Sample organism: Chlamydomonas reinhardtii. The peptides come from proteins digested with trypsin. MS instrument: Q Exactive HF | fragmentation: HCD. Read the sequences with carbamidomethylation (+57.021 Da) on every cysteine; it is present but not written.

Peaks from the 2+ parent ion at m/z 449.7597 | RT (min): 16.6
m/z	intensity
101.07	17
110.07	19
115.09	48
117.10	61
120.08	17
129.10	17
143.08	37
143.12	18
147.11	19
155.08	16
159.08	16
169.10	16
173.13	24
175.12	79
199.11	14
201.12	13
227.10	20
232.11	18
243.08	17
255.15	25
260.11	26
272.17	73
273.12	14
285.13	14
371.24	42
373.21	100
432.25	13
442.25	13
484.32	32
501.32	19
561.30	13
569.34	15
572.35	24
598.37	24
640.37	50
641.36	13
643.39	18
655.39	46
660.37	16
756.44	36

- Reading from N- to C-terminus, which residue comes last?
  It is arginine (R).

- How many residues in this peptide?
  9 residues in total.

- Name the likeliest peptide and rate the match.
  AATGNLVPR (confidence 0.99)

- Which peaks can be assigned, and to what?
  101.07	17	unassigned
110.07	19	unassigned
115.09	48	a2
117.10	61	unassigned
120.08	17	unassigned
129.10	17	unassigned
143.08	37	b2
143.12	18	unassigned
147.11	19	unassigned
155.08	16	unassigned
159.08	16	unassigned
169.10	16	unassigned
173.13	24	unassigned
175.12	79	y1
199.11	14	unassigned
201.12	13	unassigned
227.10	20	unassigned
232.11	18	unassigned
243.08	17	unassigned
255.15	25	y2-NH3
260.11	26	unassigned
272.17	73	y2
273.12	14	internal-TGN
285.13	14	unassigned
371.24	42	y3
373.21	100	unassigned
432.25	13	unassigned
442.25	13	unassigned
484.32	32	y4
501.32	19	unassigned
561.30	13	unassigned
569.34	15	unassigned
572.35	24	unassigned
598.37	24	y5
640.37	50	unassigned
641.36	13	unassigned
643.39	18	unassigned
655.39	46	y6
660.37	16	unassigned
756.44	36	y7

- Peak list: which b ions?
  b2.

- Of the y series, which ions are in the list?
  y1, y2, y3, y4, y5, y6 and y7.

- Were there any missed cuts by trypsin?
  It has none.

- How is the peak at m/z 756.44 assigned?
  m/z 756.44 is assigned as y7, that is, the last 7 residues (TGNLVPR), charge 1+.